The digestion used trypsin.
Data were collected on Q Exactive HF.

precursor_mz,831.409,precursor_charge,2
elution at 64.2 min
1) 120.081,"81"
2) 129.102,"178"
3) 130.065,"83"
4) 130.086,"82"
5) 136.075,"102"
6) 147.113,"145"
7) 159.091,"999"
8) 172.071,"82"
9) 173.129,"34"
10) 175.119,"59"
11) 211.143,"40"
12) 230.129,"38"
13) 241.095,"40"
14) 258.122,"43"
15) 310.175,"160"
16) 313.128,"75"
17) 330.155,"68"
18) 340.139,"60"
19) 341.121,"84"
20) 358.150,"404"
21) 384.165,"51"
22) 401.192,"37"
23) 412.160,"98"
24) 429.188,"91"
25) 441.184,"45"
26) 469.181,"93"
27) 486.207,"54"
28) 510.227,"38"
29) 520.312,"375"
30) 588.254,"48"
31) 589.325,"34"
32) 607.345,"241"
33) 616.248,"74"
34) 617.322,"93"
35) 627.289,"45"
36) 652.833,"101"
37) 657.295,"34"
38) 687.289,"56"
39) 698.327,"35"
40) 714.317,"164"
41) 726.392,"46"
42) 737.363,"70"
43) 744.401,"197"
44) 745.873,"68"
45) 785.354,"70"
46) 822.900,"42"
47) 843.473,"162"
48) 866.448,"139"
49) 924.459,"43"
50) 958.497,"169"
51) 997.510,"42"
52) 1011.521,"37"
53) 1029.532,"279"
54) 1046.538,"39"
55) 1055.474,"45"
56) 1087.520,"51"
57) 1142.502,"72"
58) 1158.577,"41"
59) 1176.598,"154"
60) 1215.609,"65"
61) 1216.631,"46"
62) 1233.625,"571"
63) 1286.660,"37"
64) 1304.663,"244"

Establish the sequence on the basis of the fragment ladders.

The precursor at m/z 831.409, charge 2+, has a neutral mass of 1660.803 Da.

Beginning at water plus a proton (19.018), read the y ions from the C-terminus:
y1 147.113: +128.095 = K
y2 310.175: +163.062 = Y
y4 520.312: +210.137 = tentatively L/I + P, order unknown
y5 607.345: +87.033 = S
y6 744.401: +137.056 = H
y7 843.473: +99.072 = V
y8 958.497: +115.024 = D
y9 1029.532: +71.035 = A
y10 1176.598: +147.066 = F
y11 1233.625: +57.027 = G
y12 1304.663: +71.038 = A
What is left from the last y ion to MH+: 357.15 = a gap (residues unknown)

b ions: N-terminus first, starting mass one proton (1.007):
b2 172.071: +171.064 = tentatively G + N, order unknown
b3 358.150: +186.079 = W
b4 429.188: +71.038 = A
b5 486.207: +57.019 = G
b? 1055.474: +569.267 = a gap (residues unknown)
b? 1142.502: +87.028 = S

These steps get as far as [171.064]WAGFADVHS[210.137]YK, leaving the gaps open.

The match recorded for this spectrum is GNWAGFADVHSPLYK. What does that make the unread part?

The gap of 171.064 is GN, calculated 171.064.
The gap of 210.137 is PL, calculated 210.137.
The whole peptide comes to 1660.800 Da, against 1660.803 measured.

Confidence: 99%
Fragment matches: 159.091 is Imm-W | 1233.625 is y(11) | 358.150 is b(3) | 520.312 is y(4) | 1029.532 is y(9) | 1304.663 is y(12) | 607.345 is y(5) | 744.401 is y(6) | 129.102 is y(1)-H2O | 958.497 is y(8) | 843.473 is y(7) | 310.175 is y(2) | 1176.598 is y(10) | 147.113 is y(1) | 136.075 is Imm-Y | 652.833 is y(12)++ | 412.160 is b(4)-NH3 | 617.322 is y(11)++ | 469.181 is b(5)-NH3 | 429.188 is b(4) | 341.121 is b(3)-NH3 | 172.071 is b(2) | 130.086 is y(1)-NH3 | 120.081 is Imm-F | 616.248 is b(6)-NH3 | 1142.502 is b(11) | 737.363 is y(13)-NH3++ | 330.155 is a(3) | 745.873 is y(13)++ | 1215.609 is y(11)-H2O | 340.139 is b(3)-H2O | 687.289 is b(7)-NH3 | 486.207 is b(5) | 726.392 is y(6)-H2O | 1055.474 is b(10) | 258.122 is internal WA | 822.900 is precursor-NH3++ | 211.143 is internal PL | 230.129 is internal WA-CO | 1011.521 is y(9)-H2O | 401.192 is a(4) | 1286.660 is y(12)-H2O